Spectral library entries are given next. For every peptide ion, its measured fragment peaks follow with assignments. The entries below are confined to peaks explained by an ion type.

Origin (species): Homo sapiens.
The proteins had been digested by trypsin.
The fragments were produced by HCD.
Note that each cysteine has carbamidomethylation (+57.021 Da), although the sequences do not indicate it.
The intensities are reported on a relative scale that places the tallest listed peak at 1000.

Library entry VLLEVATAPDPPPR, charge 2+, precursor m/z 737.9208
175.120[23] [y1] 185.166[73] [a2]
199.182[14] [int LL-CO] 213.161[103] [b2]
215.140[22] [int LE-CO] 227.177[28] [int LL]
229.120[18] [int EV] 243.135[63] [int LE]
255.148[14] [y2-NH3] 272.174[34] [y2]
326.246[27] [b3] 342.204[42] [int LEV]
352.200[17] [y3-NH3] 356.220[27] [int LLE]
369.226[25] [y3] 413.240[16] [int LEVA]
427.295[11] [a4] 448.270[16] [y4-H2O]
449.254[22] [y4-NH3] 455.291[42] [b4]
466.280[1000] [y4] 678.363[17] [y6]
749.399[14] [y7] 850.448[15] [y8]
921.489[33] [y9] 1020.553[20] [y10]
Estimated confidence: almost certain

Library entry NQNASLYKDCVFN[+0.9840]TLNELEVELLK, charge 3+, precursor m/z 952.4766
101.071[56] [Imm-Q] 120.081[531] [Imm-F]
129.102[378] [y1-H2O] 130.086[132] [y1-NH3]
133.043[59] [Imm-C(cam)] 136.075[121] [Imm-Y]
147.112[274] [y1] 173.127[39] [int SL-CO]
186.087[56] [int NA] 187.144[47] [y3 2+]
201.123[65] [int SL] 217.081[67] [int N[+0.9840]T]
226.081[604] [b2-NH3] 228.133[133] [int LN]
229.117[46] [int EV] 243.108[1000] [b2]
243.132[44] [int EL] 244.091[39] [int NE]
260.194[164] [y2] 276.064[46] [int DC]
292.164[56] [int YK] 340.123[159] [b3-NH3]
342.201[53] [int LEV] 357.146[283] [b3]
373.278[174] [y3] 375.130[46] [int DCV]
411.162[66] [b4-NH3] 428.186[253] [b4]
486.219[44] [int NELE] 497.202[38] [b5-H2O]
498.193[42] [b5-NH3] 502.323[264] [y4]
503.225[126] [int KDCV] 601.386[230] [y5]
610.293[99] [b6-H2O] 730.435[239] [y6]
774.341[63] [b7-NH3] 781.915[56] [y13 2+]
843.518[353] [y7] 972.565[219] [y8]
1017.452[41] [b9-NH3] 1034.485[46] [b9]
1086.603[415] [y9] 1114.570[106] [y18 2+]
1194.510[56] [b10] 1199.700[262] [y10]
1214.622[88] [y20 2+] 1293.583[56] [b11]
1300.743[230] [y11] 1307.149[44] [y22 2+]
1415.765[430] [y12] 1562.839[264] [y13]
Estimated confidence: almost certain